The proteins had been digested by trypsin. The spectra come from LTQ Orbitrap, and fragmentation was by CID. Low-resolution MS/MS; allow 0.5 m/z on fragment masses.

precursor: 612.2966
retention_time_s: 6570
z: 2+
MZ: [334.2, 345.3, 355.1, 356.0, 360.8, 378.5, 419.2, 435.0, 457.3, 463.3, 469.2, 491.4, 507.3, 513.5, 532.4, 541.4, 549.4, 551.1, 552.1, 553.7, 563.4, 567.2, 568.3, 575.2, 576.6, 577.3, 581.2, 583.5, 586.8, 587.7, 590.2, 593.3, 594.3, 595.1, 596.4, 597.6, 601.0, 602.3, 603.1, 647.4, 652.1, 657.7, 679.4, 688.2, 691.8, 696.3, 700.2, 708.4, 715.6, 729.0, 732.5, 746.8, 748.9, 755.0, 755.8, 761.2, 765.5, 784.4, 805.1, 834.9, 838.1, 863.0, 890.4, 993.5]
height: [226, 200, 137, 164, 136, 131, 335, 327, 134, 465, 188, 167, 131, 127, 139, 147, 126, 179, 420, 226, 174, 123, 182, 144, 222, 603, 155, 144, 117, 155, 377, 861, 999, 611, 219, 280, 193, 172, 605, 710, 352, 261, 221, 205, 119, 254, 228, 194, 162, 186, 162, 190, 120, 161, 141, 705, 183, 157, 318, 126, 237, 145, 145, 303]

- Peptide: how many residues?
  Residue count: 11.

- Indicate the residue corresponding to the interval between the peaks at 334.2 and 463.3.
  Gap of 129.1 observed, consistent with residue mass 129.0 for glutamate (E).

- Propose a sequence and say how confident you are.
  GYIENPMGMLV (90%)

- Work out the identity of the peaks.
  334.2 [b(3)+] | 419.2 [y(4)+] | 463.3 [b(4)+] | 577.3 [b(5)+] | 603.1 [precursor-H2O++] | 647.4 [y(6)+] | 761.2 [y(7)+] | 890.4 [y(8)+] | 993.5 [b(9)+]

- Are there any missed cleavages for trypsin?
  The peptide contains none.